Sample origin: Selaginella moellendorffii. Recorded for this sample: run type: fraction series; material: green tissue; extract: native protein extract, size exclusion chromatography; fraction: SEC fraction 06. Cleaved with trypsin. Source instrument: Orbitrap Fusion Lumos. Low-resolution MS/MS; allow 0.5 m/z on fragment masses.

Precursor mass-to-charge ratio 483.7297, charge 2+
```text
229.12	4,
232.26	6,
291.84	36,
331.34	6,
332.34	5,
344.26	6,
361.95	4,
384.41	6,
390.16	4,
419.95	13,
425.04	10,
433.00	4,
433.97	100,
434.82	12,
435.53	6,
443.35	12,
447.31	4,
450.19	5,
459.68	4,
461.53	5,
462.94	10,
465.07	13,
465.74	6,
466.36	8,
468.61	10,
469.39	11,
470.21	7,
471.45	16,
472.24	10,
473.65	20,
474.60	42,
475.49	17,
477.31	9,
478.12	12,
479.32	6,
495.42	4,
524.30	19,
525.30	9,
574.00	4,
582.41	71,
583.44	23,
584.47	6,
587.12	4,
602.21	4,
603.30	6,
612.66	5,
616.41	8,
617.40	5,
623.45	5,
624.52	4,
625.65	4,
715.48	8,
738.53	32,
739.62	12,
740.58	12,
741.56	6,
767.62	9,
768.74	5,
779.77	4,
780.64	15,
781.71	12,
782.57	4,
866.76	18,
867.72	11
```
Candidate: DLDVYADR
Est. probability: 85%
PTMs: none | Chemical formula: C41H63N11O16 | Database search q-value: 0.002 | Taxon: Selaginella moellendorffii
Marked peaks: [(229.12, "b2"), (443.35, "b4"), (474.60, "precursor-18^2"), (524.30, "y4"), (623.45, "y5"), (738.53, "y6"), (739.62, "y6+i")]